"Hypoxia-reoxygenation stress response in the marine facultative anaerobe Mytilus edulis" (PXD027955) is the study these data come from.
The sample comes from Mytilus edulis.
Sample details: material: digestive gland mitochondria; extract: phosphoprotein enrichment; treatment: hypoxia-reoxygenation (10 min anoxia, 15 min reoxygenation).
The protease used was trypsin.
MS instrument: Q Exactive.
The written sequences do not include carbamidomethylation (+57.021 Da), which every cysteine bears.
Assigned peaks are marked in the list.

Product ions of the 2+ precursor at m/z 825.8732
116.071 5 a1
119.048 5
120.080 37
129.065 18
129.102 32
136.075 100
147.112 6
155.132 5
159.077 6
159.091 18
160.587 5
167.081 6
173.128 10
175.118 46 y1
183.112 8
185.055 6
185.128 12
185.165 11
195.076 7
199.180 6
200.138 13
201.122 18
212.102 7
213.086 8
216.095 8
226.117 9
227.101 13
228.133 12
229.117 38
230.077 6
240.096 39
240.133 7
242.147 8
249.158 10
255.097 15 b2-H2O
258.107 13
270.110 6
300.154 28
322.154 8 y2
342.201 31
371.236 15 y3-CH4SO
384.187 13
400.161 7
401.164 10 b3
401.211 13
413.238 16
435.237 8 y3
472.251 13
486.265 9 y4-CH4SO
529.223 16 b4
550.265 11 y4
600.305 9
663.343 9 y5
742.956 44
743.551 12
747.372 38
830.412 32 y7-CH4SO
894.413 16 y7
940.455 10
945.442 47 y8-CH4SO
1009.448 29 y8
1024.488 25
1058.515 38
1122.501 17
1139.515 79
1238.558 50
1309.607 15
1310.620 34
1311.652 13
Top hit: [+42.0106]-TEQQLDCALDLM[+15.9949]R
Certainty: fairly confident, 90%
Chemical formula: C66H111N19O26S2
Calculated monoisotopic mass: 1649.7389 Da
Precursor error: -4.3 ppm
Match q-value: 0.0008
Neutral mass: 1649.732 Da
Order taken from the database: T1-Q3, C7-A8